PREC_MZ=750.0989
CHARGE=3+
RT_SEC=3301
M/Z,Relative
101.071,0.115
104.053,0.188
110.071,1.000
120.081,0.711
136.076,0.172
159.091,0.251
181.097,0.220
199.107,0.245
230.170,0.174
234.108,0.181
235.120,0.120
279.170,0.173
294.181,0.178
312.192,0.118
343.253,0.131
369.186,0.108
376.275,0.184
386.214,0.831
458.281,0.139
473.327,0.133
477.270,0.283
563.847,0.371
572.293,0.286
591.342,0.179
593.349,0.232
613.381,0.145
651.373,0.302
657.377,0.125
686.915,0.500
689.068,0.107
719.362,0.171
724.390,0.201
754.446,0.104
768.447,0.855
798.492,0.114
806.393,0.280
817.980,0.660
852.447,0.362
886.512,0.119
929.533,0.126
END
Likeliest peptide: (tmt)-IDK(tmt)PVDVFYVHPTIF (99%)
Precursor mass error: +1.8 ppm; Intensity explained: 58%; Backbone bonds with an ion: 9 of 14; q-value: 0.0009; Peptide ends: one end was not made by the enzyme
Annotated peaks: 110.071 -> immonium H; 120.081 -> immonium F; 136.076 -> immonium Y; 181.097 -> PT-H2O internal; 199.107 -> PT internal; 230.170 -> intact tag; 235.120 -> HP internal; 279.170 -> y2; 294.181 -> PTI-H2O internal; 312.192 -> PTI internal; 343.253 -> b1; 458.281 -> b2; 477.270 -> y4; 563.847 -> b6++; 613.381 -> b7++; 686.915 -> b8++; 768.447 -> b9++; 817.980 -> b10++; 886.512 -> b11++

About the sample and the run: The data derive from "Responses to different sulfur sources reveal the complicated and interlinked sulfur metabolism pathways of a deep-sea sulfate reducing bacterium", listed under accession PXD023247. Source organism: Oceanidesulfovibrio marinus. Experimental condition: run type: fraction series; strain: CS1; material: cells. Protease: trypsin. The instrument was Q Exactive Plus, and the fragmentation method was HCD.